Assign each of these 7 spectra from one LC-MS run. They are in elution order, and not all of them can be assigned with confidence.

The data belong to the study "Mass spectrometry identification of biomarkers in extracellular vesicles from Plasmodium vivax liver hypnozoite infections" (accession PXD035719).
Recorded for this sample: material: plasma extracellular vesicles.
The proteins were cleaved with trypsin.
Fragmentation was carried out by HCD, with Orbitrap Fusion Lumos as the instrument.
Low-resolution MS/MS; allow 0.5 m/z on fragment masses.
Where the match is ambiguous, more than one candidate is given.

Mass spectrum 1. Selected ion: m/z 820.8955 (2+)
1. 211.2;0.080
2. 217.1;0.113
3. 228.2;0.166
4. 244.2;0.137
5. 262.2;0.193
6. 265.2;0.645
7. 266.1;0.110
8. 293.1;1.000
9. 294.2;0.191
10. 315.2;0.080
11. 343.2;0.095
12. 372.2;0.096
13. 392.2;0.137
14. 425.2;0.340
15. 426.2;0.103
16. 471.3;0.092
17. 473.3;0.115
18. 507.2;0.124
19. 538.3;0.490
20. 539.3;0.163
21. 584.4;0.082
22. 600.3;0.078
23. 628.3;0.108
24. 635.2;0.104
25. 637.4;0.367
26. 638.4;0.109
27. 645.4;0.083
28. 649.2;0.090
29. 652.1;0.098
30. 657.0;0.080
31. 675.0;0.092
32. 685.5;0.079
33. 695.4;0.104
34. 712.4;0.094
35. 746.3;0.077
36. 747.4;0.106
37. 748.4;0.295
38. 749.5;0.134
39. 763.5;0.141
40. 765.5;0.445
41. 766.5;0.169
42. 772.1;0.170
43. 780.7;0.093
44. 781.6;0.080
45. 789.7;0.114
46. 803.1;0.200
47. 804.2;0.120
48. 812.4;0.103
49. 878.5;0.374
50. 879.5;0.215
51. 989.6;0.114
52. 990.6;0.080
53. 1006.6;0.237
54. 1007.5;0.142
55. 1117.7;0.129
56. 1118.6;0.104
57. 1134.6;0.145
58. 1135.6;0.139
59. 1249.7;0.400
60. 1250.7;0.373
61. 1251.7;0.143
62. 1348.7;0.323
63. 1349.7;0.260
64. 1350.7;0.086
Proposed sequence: YEVDQQIQVLM(diox)DK [90%]
Marked peaks:
1. 211.2;0.080 = unknown
2. 217.1;0.113 = unknown
3. 228.2;0.166 = unknown
4. 244.2;0.137 = y2-H2O
5. 262.2;0.193 = y2
6. 265.2;0.645 = a2
7. 266.1;0.110 = unknown
8. 293.1;1.000 = b2
9. 294.2;0.191 = unknown
10. 315.2;0.080 = unknown
11. 343.2;0.095 = unknown
12. 372.2;0.096 = unknown
13. 392.2;0.137 = b3
14. 425.2;0.340 = y3
15. 426.2;0.103 = y3 13C
16. 471.3;0.092 = unknown
17. 473.3;0.115 = unknown
18. 507.2;0.124 = b4
19. 538.3;0.490 = y4
20. 539.3;0.163 = y4 13C
21. 584.4;0.082 = unknown
22. 600.3;0.078 = unknown
23. 628.3;0.108 = unknown
24. 635.2;0.104 = b5
25. 637.4;0.367 = y5
26. 638.4;0.109 = y5 13C
27. 645.4;0.083 = unknown
28. 649.2;0.090 = unknown
29. 652.1;0.098 = unknown
30. 657.0;0.080 = unknown
31. 675.0;0.092 = y11 2+
32. 685.5;0.079 = unknown
33. 695.4;0.104 = unknown
34. 712.4;0.094 = unknown
35. 746.3;0.077 = b6-NH3
36. 747.4;0.106 = y6-H2O
37. 748.4;0.295 = y6-NH3
38. 749.5;0.134 = y6-NH3 13C
39. 763.5;0.141 = b6
40. 765.5;0.445 = y6
41. 766.5;0.169 = y6 13C
42. 772.1;0.170 = unknown
43. 780.7;0.093 = unknown
44. 781.6;0.080 = unknown
45. 789.7;0.114 = unknown
46. 803.1;0.200 = unknown
47. 804.2;0.120 = unknown
48. 812.4;0.103 = unknown
49. 878.5;0.374 = y7
50. 879.5;0.215 = y7 13C
51. 989.6;0.114 = y8-NH3
52. 990.6;0.080 = y8-NH3 13C
53. 1006.6;0.237 = y8
54. 1007.5;0.142 = y8 13C
55. 1117.7;0.129 = unknown
56. 1118.6;0.104 = unknown
57. 1134.6;0.145 = y9
58. 1135.6;0.139 = unknown
59. 1249.7;0.400 = y10
60. 1250.7;0.373 = y10 13C
61. 1251.7;0.143 = unknown
62. 1348.7;0.323 = y11
63. 1349.7;0.260 = y11 13C
64. 1350.7;0.086 = unknown

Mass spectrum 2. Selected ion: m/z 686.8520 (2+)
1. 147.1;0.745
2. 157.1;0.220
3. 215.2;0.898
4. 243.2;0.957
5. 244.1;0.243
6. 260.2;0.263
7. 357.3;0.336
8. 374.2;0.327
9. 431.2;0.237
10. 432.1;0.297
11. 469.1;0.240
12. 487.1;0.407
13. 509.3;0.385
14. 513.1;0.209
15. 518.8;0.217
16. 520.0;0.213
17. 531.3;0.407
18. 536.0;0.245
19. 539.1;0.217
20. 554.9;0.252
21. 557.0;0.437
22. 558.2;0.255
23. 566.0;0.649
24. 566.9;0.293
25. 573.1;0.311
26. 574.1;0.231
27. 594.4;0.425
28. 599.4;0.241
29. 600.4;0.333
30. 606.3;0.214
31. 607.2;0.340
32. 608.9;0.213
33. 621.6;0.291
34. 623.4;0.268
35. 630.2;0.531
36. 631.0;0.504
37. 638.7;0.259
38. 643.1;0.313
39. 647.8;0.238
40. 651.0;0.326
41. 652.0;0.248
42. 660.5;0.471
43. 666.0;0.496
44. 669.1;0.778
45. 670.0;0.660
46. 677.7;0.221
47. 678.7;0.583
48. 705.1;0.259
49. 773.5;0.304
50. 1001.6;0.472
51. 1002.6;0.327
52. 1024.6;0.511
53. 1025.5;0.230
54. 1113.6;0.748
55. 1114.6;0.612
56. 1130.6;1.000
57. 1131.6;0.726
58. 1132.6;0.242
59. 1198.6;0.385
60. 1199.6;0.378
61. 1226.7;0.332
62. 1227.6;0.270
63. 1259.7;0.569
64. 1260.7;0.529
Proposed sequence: no confident match

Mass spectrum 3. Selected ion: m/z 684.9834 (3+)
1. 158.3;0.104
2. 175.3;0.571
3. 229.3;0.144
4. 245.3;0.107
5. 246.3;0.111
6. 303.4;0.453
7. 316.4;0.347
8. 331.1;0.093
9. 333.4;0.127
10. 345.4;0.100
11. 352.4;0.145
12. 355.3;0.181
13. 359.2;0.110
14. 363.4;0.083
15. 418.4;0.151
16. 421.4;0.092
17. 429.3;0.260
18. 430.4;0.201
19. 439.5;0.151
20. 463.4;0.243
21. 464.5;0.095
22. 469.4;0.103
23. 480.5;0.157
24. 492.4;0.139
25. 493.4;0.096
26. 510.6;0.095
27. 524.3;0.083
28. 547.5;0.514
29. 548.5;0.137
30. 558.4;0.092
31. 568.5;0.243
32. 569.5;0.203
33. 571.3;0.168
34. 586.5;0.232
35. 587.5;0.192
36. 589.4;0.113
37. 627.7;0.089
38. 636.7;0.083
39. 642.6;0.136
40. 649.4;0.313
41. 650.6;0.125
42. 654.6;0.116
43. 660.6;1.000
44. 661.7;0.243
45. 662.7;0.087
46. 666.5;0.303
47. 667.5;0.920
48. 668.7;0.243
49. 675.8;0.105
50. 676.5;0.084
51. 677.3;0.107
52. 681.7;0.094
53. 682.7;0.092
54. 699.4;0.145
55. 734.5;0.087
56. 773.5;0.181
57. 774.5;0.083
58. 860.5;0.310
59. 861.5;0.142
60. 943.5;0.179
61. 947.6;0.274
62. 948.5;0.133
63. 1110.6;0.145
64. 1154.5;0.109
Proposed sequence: ENENVIN(deam)EYSSILEDQR [75%]; else EN(deam)ENVINEYSSILEDQR [10%]; else ENEN(deam)VINEYSSILEDQR [5%]
The fragments leave the site open.
Marked peaks for the leading candidate:
1. 158.3;0.104 = y1-NH3
2. 175.3;0.571 = y1
3. 229.3;0.144 = unknown
4. 245.3;0.107 = unknown
5. 246.3;0.111 = unknown
6. 303.4;0.453 = y2
7. 316.4;0.347 = unknown
8. 331.1;0.093 = unknown
9. 333.4;0.127 = unknown
10. 345.4;0.100 = a3
11. 352.4;0.145 = unknown
12. 355.3;0.181 = b3-H2O
13. 359.2;0.110 = unknown
14. 363.4;0.083 = unknown
15. 418.4;0.151 = y3
16. 421.4;0.092 = unknown
17. 429.3;0.260 = unknown
18. 430.4;0.201 = unknown
19. 439.5;0.151 = unknown
20. 463.4;0.243 = b8-H2O 2+
21. 464.5;0.095 = unknown
22. 469.4;0.103 = b4-H2O
23. 480.5;0.157 = unknown
24. 492.4;0.139 = unknown
25. 493.4;0.096 = unknown
26. 510.6;0.095 = unknown
27. 524.3;0.083 = unknown
28. 547.5;0.514 = y4
29. 548.5;0.137 = y4 13C
30. 558.4;0.092 = unknown
31. 568.5;0.243 = unknown
32. 569.5;0.203 = unknown
33. 571.3;0.168 = unknown
34. 586.5;0.232 = b5
35. 587.5;0.192 = unknown
36. 589.4;0.113 = unknown
37. 627.7;0.089 = unknown
38. 636.7;0.083 = unknown
39. 642.6;0.136 = y5-H2O
40. 649.4;0.313 = unknown
41. 650.6;0.125 = unknown
42. 654.6;0.116 = unknown
43. 660.6;1.000 = y5
44. 661.7;0.243 = y5 13C
45. 662.7;0.087 = unknown
46. 666.5;0.303 = unknown
47. 667.5;0.920 = unknown
48. 668.7;0.243 = unknown
49. 675.8;0.105 = unknown
50. 676.5;0.084 = unknown
51. 677.3;0.107 = unknown
52. 681.7;0.094 = unknown
53. 682.7;0.092 = unknown
54. 699.4;0.145 = b6
55. 734.5;0.087 = y12 2+
56. 773.5;0.181 = y6
57. 774.5;0.083 = y6 13C
58. 860.5;0.310 = y7
59. 861.5;0.142 = y7 13C
60. 943.5;0.179 = b8
61. 947.6;0.274 = y8
62. 948.5;0.133 = y8 13C
63. 1110.6;0.145 = y9
64. 1154.5;0.109 = unknown

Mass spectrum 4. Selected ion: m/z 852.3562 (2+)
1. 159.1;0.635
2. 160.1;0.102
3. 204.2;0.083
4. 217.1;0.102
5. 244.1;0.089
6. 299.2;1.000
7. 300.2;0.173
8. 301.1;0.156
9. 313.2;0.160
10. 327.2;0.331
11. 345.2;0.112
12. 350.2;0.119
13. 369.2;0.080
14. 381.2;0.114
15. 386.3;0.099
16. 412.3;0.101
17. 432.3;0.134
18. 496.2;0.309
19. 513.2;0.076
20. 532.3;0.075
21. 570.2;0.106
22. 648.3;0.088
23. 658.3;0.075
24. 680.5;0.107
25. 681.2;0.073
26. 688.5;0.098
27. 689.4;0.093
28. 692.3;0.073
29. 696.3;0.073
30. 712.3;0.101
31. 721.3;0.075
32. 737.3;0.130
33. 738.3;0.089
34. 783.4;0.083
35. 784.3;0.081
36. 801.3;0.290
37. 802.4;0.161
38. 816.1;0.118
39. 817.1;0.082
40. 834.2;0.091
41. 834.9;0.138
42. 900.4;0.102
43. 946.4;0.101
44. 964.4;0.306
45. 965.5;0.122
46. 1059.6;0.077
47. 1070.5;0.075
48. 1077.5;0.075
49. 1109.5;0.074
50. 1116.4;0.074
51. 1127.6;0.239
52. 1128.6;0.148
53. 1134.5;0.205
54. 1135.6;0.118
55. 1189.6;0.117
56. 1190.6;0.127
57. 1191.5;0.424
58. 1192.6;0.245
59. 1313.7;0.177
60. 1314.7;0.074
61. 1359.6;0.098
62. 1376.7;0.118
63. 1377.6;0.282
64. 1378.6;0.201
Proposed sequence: YYWGGLYSW(diox)DM(ox)SK [90%]
Marked peaks:
1. 159.1;0.635 = imm W
2. 160.1;0.102 = unknown
3. 204.2;0.083 = unknown
4. 217.1;0.102 = y2-NH3
5. 244.1;0.089 = unknown
6. 299.2;1.000 = a2
7. 300.2;0.173 = unknown
8. 301.1;0.156 = unknown
9. 313.2;0.160 = unknown
10. 327.2;0.331 = b2
11. 345.2;0.112 = unknown
12. 350.2;0.119 = unknown
13. 369.2;0.080 = unknown
14. 381.2;0.114 = y3
15. 386.3;0.099 = unknown
16. 412.3;0.101 = unknown
17. 432.3;0.134 = unknown
18. 496.2;0.309 = y4
19. 513.2;0.076 = b3
20. 532.3;0.075 = unknown
21. 570.2;0.106 = b4
22. 648.3;0.088 = unknown
23. 658.3;0.075 = unknown
24. 680.5;0.107 = unknown
25. 681.2;0.073 = unknown
26. 688.5;0.098 = unknown
27. 689.4;0.093 = unknown
28. 692.3;0.073 = unknown
29. 696.3;0.073 = y5-H2O
30. 712.3;0.101 = a6
31. 721.3;0.075 = unknown
32. 737.3;0.130 = unknown
33. 738.3;0.089 = unknown
34. 783.4;0.083 = y6-H2O
35. 784.3;0.081 = unknown
36. 801.3;0.290 = y6
37. 802.4;0.161 = y6 13C
38. 816.1;0.118 = unknown
39. 817.1;0.082 = unknown
40. 834.2;0.091 = unknown
41. 834.9;0.138 = unknown
42. 900.4;0.102 = unknown
43. 946.4;0.101 = y7-H2O
44. 964.4;0.306 = y7
45. 965.5;0.122 = y7 13C
46. 1059.6;0.077 = y8-H2O
47. 1070.5;0.075 = unknown
48. 1077.5;0.075 = y8
49. 1109.5;0.074 = unknown
50. 1116.4;0.074 = y9-H2O
51. 1127.6;0.239 = unknown
52. 1128.6;0.148 = unknown
53. 1134.5;0.205 = y9
54. 1135.6;0.118 = y9 13C
55. 1189.6;0.117 = unknown
56. 1190.6;0.127 = b9-H2O
57. 1191.5;0.424 = y10
58. 1192.6;0.245 = y10 13C
59. 1313.7;0.177 = unknown
60. 1314.7;0.074 = unknown
61. 1359.6;0.098 = y11-H2O
62. 1376.7;0.118 = unknown
63. 1377.6;0.282 = y11
64. 1378.6;0.201 = y11 13C

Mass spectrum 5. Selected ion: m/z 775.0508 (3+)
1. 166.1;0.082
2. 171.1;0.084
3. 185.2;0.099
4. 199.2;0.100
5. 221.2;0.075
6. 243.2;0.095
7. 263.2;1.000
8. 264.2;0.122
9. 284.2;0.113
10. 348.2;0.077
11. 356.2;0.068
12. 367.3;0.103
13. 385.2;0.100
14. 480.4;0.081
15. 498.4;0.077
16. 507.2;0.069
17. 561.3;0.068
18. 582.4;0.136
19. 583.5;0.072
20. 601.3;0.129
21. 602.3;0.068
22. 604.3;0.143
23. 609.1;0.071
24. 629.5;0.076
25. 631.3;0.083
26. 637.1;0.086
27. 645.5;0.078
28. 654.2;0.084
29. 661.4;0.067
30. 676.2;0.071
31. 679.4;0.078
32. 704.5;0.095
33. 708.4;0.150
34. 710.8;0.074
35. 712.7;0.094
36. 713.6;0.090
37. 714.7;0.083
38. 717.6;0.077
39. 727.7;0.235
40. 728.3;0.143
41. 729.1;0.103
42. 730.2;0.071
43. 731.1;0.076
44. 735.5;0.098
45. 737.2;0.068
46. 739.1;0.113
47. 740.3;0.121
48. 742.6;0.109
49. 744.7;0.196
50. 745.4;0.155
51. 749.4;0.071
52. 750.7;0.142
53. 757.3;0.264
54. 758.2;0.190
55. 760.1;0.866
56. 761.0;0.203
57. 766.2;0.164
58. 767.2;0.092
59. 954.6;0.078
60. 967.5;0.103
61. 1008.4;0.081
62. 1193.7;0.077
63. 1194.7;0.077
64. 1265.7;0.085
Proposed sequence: AVLTIDETGTEAAAATVFEAVPM(ox) [80%]; else AVLTIDETGTEAAAATVFEAVP(ox)M [10%]
The fragments leave the site open.
Marked peaks for the leading candidate:
1. 166.1;0.082 = y1
2. 171.1;0.084 = b2
3. 185.2;0.099 = unknown
4. 199.2;0.100 = unknown
5. 221.2;0.075 = unknown
6. 243.2;0.095 = unknown
7. 263.2;1.000 = y2
8. 264.2;0.122 = unknown
9. 284.2;0.113 = b3
10. 348.2;0.077 = unknown
11. 356.2;0.068 = unknown
12. 367.3;0.103 = b4-H2O
13. 385.2;0.100 = b4
14. 480.4;0.081 = b5-H2O
15. 498.4;0.077 = b5
16. 507.2;0.069 = unknown
17. 561.3;0.068 = unknown
18. 582.4;0.136 = unknown
19. 583.5;0.072 = unknown
20. 601.3;0.129 = b12 2+
21. 602.3;0.068 = unknown
22. 604.3;0.143 = unknown
23. 609.1;0.071 = unknown
24. 629.5;0.076 = unknown
25. 631.3;0.083 = unknown
26. 637.1;0.086 = b13 2+
27. 645.5;0.078 = unknown
28. 654.2;0.084 = unknown
29. 661.4;0.067 = unknown
30. 676.2;0.071 = unknown
31. 679.4;0.078 = unknown
32. 704.5;0.095 = unknown
33. 708.4;0.150 = unknown
34. 710.8;0.074 = unknown
35. 712.7;0.094 = unknown
36. 713.6;0.090 = unknown
37. 714.7;0.083 = unknown
38. 717.6;0.077 = unknown
39. 727.7;0.235 = unknown
40. 728.3;0.143 = unknown
41. 729.1;0.103 = unknown
42. 730.2;0.071 = unknown
43. 731.1;0.076 = unknown
44. 735.5;0.098 = unknown
45. 737.2;0.068 = unknown
46. 739.1;0.113 = unknown
47. 740.3;0.121 = unknown
48. 742.6;0.109 = b7
49. 744.7;0.196 = unknown
50. 745.4;0.155 = unknown
51. 749.4;0.071 = b16-H2O 2+
52. 750.7;0.142 = unknown
53. 757.3;0.264 = unknown
54. 758.2;0.190 = unknown
55. 760.1;0.866 = unknown
56. 761.0;0.203 = unknown
57. 766.2;0.164 = unknown
58. 767.2;0.092 = unknown
59. 954.6;0.078 = unknown
60. 967.5;0.103 = unknown
61. 1008.4;0.081 = unknown
62. 1193.7;0.077 = y12
63. 1194.7;0.077 = unknown
64. 1265.7;0.085 = unknown

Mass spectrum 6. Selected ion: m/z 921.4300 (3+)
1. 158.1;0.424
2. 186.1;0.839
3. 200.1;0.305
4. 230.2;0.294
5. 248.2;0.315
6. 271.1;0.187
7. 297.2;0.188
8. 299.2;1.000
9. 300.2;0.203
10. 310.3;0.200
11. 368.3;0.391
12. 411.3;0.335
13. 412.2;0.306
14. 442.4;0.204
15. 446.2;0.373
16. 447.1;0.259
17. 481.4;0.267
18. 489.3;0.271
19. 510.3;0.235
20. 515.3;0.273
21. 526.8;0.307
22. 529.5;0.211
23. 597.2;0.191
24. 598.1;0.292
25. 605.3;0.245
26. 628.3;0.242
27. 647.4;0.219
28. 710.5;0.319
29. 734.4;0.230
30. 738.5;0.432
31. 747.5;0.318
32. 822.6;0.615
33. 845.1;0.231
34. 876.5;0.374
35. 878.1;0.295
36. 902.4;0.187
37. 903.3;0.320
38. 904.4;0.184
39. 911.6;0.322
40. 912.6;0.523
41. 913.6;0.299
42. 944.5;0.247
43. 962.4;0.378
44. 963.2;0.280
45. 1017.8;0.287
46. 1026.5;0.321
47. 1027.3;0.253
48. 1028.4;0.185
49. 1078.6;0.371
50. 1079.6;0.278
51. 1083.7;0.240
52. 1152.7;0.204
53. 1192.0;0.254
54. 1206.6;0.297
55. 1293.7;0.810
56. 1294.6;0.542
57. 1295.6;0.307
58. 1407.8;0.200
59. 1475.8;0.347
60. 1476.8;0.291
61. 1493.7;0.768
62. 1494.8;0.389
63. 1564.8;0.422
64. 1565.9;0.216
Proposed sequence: NALFC[+45.9877]LETAWASISQ[+0.9840]SQESHVYTK selected as M+2 [55%]; else NALFC[+45.9877]LETAWASISQSQ[+0.9840]ESHVYTK selected as M+2 [25%]; else NALFC[+45.9877]LETAWASISQSQESHVYTK selected as M+3 [5%]
Deamidation and a 13C precursor both add about 1 Da.
Marked peaks for the leading candidate:
1. 158.1;0.424 = a2
2. 186.1;0.839 = b2
3. 200.1;0.305 = unknown
4. 230.2;0.294 = y2-H2O
5. 248.2;0.315 = y2
6. 271.1;0.187 = unknown
7. 297.2;0.188 = unknown
8. 299.2;1.000 = b3
9. 300.2;0.203 = unknown
10. 310.3;0.200 = unknown
11. 368.3;0.391 = unknown
12. 411.3;0.335 = y3
13. 412.2;0.306 = unknown
14. 442.4;0.204 = unknown
15. 446.2;0.373 = b4
16. 447.1;0.259 = unknown
17. 481.4;0.267 = unknown
18. 489.3;0.271 = unknown
19. 510.3;0.235 = y4
20. 515.3;0.273 = unknown
21. 526.8;0.307 = unknown
22. 529.5;0.211 = unknown
23. 597.2;0.191 = unknown
24. 598.1;0.292 = unknown
25. 605.3;0.245 = unknown
26. 628.3;0.242 = unknown
27. 647.4;0.219 = y5
28. 710.5;0.319 = unknown
29. 734.4;0.230 = y6
30. 738.5;0.432 = unknown
31. 747.5;0.318 = unknown
32. 822.6;0.615 = unknown
33. 845.1;0.231 = unknown
34. 876.5;0.374 = y15 2+
35. 878.1;0.295 = unknown
36. 902.4;0.187 = unknown
37. 903.3;0.320 = unknown
38. 904.4;0.184 = unknown
39. 911.6;0.322 = unknown
40. 912.6;0.523 = unknown
41. 913.6;0.299 = unknown
42. 944.5;0.247 = unknown
43. 962.4;0.378 = y17 2+
44. 963.2;0.280 = unknown
45. 1017.8;0.287 = unknown
46. 1026.5;0.321 = unknown
47. 1027.3;0.253 = unknown
48. 1028.4;0.185 = unknown
49. 1078.6;0.371 = y9
50. 1079.6;0.278 = y9 13C
51. 1083.7;0.240 = y19 2+
52. 1152.7;0.204 = unknown
53. 1192.0;0.254 = unknown
54. 1206.6;0.297 = unknown
55. 1293.7;0.810 = unknown
56. 1294.6;0.542 = y11
57. 1295.6;0.307 = y11 13C
58. 1407.8;0.200 = y12
59. 1475.8;0.347 = unknown
60. 1476.8;0.291 = unknown
61. 1493.7;0.768 = unknown
62. 1494.8;0.389 = unknown
63. 1564.8;0.422 = unknown
64. 1565.9;0.216 = unknown

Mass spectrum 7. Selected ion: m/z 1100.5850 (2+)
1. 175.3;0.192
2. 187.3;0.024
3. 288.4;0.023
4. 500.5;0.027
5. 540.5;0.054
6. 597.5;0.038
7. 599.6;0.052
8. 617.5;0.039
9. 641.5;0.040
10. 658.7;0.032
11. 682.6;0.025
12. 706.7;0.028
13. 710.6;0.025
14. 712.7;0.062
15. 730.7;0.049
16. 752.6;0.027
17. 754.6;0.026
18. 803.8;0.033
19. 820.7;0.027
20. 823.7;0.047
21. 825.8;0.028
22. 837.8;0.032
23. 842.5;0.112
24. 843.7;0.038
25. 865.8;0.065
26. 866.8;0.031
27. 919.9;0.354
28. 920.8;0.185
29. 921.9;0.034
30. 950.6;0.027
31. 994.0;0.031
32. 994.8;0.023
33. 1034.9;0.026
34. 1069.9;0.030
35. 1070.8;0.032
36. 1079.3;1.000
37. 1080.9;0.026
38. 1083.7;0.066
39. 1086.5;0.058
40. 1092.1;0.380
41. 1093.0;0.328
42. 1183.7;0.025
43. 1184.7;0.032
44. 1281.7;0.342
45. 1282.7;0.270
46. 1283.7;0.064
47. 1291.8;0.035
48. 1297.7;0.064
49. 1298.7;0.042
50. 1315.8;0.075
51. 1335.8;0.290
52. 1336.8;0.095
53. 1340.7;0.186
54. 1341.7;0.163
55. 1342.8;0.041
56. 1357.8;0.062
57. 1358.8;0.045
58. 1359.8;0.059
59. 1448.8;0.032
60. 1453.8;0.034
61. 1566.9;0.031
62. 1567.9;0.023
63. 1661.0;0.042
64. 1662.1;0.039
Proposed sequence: TLSSEVLIPGFDVNFGTILR with a sodium ion in place of a proton (+21.982 Da); the site is not settled [90%]
Marked peaks:
1. 175.3;0.192 = y1
2. 187.3;0.024 = a2
3. 288.4;0.023 = y2
4. 500.5;0.027 = unknown
5. 540.5;0.054 = b5
6. 597.5;0.038 = unknown
7. 599.6;0.052 = unknown
8. 617.5;0.039 = unknown
9. 641.5;0.040 = unknown
10. 658.7;0.032 = unknown
11. 682.6;0.025 = unknown
12. 706.7;0.028 = y6
13. 710.6;0.025 = unknown
14. 712.7;0.062 = unknown
15. 730.7;0.049 = unknown
16. 752.6;0.027 = b7
17. 754.6;0.026 = unknown
18. 803.8;0.033 = unknown
19. 820.7;0.027 = y7
20. 823.7;0.047 = unknown
21. 825.8;0.028 = unknown
22. 837.8;0.032 = unknown
23. 842.5;0.112 = unknown
24. 843.7;0.038 = unknown
25. 865.8;0.065 = b8
26. 866.8;0.031 = b8 13C
27. 919.9;0.354 = y8
28. 920.8;0.185 = y8 13C
29. 921.9;0.034 = unknown
30. 950.6;0.027 = unknown
31. 994.0;0.031 = unknown
32. 994.8;0.023 = unknown
33. 1034.9;0.026 = y9
34. 1069.9;0.030 = unknown
35. 1070.8;0.032 = unknown
36. 1079.3;1.000 = unknown
37. 1080.9;0.026 = unknown
38. 1083.7;0.066 = unknown
39. 1086.5;0.058 = unknown
40. 1092.1;0.380 = unknown
41. 1093.0;0.328 = unknown
42. 1183.7;0.025 = unknown
43. 1184.7;0.032 = unknown
44. 1281.7;0.342 = b12
45. 1282.7;0.270 = b12 13C
46. 1283.7;0.064 = unknown
47. 1291.8;0.035 = unknown
48. 1297.7;0.064 = unknown
49. 1298.7;0.042 = unknown
50. 1315.8;0.075 = unknown
51. 1335.8;0.290 = y12
52. 1336.8;0.095 = y12 13C
53. 1340.7;0.186 = unknown
54. 1341.7;0.163 = unknown
55. 1342.8;0.041 = unknown
56. 1357.8;0.062 = unknown
57. 1358.8;0.045 = unknown
58. 1359.8;0.059 = unknown
59. 1448.8;0.032 = y13
60. 1453.8;0.034 = unknown
61. 1566.9;0.031 = unknown
62. 1567.9;0.023 = unknown
63. 1661.0;0.042 = y15
64. 1662.1;0.039 = y15 13C